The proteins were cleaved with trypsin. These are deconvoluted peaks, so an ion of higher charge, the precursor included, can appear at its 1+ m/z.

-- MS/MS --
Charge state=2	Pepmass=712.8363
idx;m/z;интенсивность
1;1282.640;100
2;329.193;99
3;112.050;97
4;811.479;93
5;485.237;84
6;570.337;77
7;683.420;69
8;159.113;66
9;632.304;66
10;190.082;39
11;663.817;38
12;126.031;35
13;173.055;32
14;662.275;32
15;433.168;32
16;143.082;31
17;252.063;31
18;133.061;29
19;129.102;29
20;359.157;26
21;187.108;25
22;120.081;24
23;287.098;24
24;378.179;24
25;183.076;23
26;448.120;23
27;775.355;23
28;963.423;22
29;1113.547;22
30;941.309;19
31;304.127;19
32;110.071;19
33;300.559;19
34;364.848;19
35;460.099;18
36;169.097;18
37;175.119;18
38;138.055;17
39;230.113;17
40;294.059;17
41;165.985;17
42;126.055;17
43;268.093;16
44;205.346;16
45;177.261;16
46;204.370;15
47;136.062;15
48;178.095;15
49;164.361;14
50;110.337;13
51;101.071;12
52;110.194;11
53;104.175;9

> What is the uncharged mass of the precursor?
The neutral mass is 1423.658 Da, from (m/z − 1.00728) × 2.

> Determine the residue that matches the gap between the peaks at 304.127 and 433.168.
That is a gap of 129.041, so it matches glutamate (E) (residue mass 129.043).

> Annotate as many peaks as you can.
133.06 = y1 +N; 190.08 = y2 +G; 304.13 = y3 +N; 433.17 = y4 +E; 662.28 = y6 +TQ; 775.36 = y7 +L; 187.11 = b2 +SV; 173.06 = y2-NH3; 287.10 = y3-NH3; 169.10 = b2-H2O; 485.24 = b6-H2O; 632.30 = b7-H2O; 159.11 = a2; 359.16 = internal TQE; 101.07 = imm Q; 120.08 = imm F

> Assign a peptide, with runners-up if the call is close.
SVGSTAFLTQENGN, 0.99